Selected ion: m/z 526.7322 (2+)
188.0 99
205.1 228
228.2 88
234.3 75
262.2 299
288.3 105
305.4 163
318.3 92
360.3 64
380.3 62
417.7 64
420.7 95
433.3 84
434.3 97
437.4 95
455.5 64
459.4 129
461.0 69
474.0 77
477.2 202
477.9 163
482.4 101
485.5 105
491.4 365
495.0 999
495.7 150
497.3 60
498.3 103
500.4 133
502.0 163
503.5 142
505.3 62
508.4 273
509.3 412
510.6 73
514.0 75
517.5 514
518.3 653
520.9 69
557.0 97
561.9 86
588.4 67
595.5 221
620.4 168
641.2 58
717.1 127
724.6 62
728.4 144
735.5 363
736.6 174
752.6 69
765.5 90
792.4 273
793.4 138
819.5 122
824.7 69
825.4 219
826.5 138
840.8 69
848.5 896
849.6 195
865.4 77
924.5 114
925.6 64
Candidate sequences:
* GM[Oxidation]LDEGEASK | 99%
Modified residues: oxidation on M2 | Theoretical neutral mass: 1051.4492 Da | Intensity explained: 34% | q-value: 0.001 | Stretches of unproven order: S9-K10
Matched peaks: 205.1 is b2, 234.3 is y2, 288.3 is y3-17, 305.4 is y3, 318.3 is b3, 433.3 is b4, 434.3 is y4, 491.4 is y5, 498.3 is y9^2+, 517.5 is parent-18^2+, 620.4 is y6, 735.5 is y7, 736.6 is y7 isotope, 819.5 is b8, 848.5 is y8, 849.6 is y8 isotope

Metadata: The study covers Bathymodiolus thermophilus and Bathymodiolus azoricus. The sample: material: gill tissue. Digestion: trypsin. The fragment scans are low resolution (about ±0.5 m/z).